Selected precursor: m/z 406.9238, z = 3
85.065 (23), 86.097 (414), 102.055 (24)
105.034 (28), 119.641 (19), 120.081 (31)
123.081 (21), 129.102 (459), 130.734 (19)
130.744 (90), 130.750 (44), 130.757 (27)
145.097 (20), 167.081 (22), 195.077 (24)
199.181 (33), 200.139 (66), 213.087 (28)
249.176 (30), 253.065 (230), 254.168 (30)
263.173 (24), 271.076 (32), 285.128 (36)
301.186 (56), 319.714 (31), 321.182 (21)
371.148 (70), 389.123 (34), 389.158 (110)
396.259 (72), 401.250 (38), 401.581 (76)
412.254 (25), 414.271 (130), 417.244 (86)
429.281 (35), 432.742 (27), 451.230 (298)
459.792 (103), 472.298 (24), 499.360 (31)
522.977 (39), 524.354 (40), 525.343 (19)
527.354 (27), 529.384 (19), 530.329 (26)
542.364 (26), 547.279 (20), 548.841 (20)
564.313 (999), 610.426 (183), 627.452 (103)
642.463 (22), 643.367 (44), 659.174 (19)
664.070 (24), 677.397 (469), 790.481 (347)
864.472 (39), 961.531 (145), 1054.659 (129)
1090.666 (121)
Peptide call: KTAKLILERF (very strong)
Formula: C57H99N15O14 | Monoisotopic mass: 1217.7496 Da | Precursor error: -0.0 ppm | Explained intensity: 56% | Bond coverage: 6 of 9 | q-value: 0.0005 | Organism: Homo sapiens | Neutral mass: 1217.750 Da | Order taken from the database: T2-A3, E8-F10
Peak identities:
* 86.097 = immonium L/I
* 102.055 = immonium E
* 120.081 = immonium F
* 200.139 = AK internal
* 263.173 = b5-NH3^2
* 301.186 = b3
* 319.714 = b6-NH3^2
* 401.250 = precursor-NH3^3
* 412.254 = b4-NH3
* 414.271 = TAKL internal
* 429.281 = b4
* 451.230 = y3
* 459.792 = y7^2
* 524.354 = b5-H2O
* 525.343 = b5-NH3
* 542.364 = b5
* 564.313 = y4
* 677.397 = y5
* 790.481 = y6
* 1090.666 = y9

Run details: Organism(s): Homo sapiens. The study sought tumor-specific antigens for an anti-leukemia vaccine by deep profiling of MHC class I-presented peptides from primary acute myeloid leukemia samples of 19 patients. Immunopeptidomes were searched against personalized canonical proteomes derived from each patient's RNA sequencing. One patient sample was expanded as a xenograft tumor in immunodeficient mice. No digest: the peptides were measured without adding a protease. Instrument used: Q Exactive HF.